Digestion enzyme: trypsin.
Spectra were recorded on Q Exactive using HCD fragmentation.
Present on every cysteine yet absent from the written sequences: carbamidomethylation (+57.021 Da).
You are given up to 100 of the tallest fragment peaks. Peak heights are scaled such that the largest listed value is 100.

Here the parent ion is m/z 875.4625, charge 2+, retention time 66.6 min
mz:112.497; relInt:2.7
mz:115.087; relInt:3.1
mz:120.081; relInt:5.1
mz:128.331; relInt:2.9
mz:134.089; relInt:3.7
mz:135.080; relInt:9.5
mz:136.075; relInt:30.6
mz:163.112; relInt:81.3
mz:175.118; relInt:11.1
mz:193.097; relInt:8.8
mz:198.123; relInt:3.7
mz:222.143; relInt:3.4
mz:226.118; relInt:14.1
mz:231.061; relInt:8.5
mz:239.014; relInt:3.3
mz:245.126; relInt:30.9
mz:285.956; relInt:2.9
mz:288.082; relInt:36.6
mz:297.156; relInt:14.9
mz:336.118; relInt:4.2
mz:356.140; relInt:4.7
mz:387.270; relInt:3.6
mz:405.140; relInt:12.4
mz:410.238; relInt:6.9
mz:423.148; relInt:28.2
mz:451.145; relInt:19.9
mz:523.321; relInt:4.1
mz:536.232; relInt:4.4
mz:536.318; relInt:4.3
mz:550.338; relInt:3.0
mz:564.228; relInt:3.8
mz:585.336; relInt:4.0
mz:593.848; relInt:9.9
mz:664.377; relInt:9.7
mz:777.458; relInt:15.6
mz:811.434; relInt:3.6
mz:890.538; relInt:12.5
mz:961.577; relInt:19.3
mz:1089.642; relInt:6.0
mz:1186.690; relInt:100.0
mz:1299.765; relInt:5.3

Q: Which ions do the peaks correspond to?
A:
175.118,y1
387.270,y3
550.338,y4
664.377,y5
777.458,y6
890.538,y7
961.577,y8
1089.642,y9
1186.690,y10
593.848,y10 2+
1299.765,y11
231.061,b2
288.082,b3
451.145,b4
564.228,b5
585.336,y10-NH3 2+
423.148,a4
536.232,a5
198.123,PQ-CO internal
226.118,PQ internal
297.156,PQA internal
336.118,DGY internal
410.238,LPQA internal
523.321,PQALL internal
136.075,Imm-Y

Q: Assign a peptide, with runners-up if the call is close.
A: DDGYLPQALLNYLVR
Confidence: 0.99

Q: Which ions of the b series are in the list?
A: b2, b3, b4 and b5.